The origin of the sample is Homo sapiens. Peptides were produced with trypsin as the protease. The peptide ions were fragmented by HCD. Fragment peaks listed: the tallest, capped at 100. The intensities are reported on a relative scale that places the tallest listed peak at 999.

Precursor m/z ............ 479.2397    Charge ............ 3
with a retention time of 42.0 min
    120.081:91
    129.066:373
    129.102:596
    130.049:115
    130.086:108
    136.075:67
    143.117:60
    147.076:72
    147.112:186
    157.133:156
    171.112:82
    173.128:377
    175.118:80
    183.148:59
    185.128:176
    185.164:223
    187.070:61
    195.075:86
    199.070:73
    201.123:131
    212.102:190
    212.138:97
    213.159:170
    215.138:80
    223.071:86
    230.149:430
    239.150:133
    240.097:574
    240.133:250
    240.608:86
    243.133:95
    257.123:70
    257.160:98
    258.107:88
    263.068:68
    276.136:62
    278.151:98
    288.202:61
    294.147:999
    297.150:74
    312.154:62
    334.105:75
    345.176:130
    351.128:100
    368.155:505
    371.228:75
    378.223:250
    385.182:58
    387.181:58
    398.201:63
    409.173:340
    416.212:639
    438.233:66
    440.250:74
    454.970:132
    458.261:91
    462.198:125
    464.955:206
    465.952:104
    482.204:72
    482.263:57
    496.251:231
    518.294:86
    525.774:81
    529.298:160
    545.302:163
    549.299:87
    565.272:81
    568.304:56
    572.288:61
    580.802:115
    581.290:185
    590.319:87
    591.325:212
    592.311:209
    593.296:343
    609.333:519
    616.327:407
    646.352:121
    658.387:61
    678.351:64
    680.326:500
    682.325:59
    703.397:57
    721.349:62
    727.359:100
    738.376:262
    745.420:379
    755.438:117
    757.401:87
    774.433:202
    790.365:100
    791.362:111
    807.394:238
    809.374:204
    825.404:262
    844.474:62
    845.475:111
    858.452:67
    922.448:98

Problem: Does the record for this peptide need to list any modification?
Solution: Yes, as follows: oxidation on M11.

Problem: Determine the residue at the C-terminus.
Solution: K, that is, lysine.

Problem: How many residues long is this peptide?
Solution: It contains 12 residues.

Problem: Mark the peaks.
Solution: 129.10 y1-H2O; 130.09 y1-NH3; 147.11 y1; 230.15 y2-CH4SO; 240.10 b2-H2O; 240.61 y4++; 258.11 b2; 276.14 y2-H2O; 294.15 y2; 297.15 y5++; 334.11 internal ADM(+15.99); 345.18 y3-CH4SO; 368.16 b3-H2O; 371.23 internal KLE; 409.17 y3; 416.21 y4-CH4SO; 458.26 internal KLES; 462.20 y4-H2O; 496.25 b4-H2O; 525.77 y9++; 529.30 y5-CH4SO; 580.80 y10-H2O++; 581.29 y10-NH3++; 593.30 y5; 609.33 b5-H2O; 616.33 y6-CH4SO; 680.33 y6; 738.38 b6-H2O; 791.36 y7-H2O; 809.37 y7; 825.40 b7-H2O; 858.45 y8-CH4SO; 922.45 y8

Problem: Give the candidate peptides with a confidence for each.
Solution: EQQKLESIADM(+15.99)K (0.99)

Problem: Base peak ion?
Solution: For m/z 294.147, the assignment is y2: the last 2 residues (MK), charge 1+.

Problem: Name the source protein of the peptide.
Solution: Vacuolar protein sorting-associated protein 45 (VPS45, Q9NRW7), residues 301 to 312.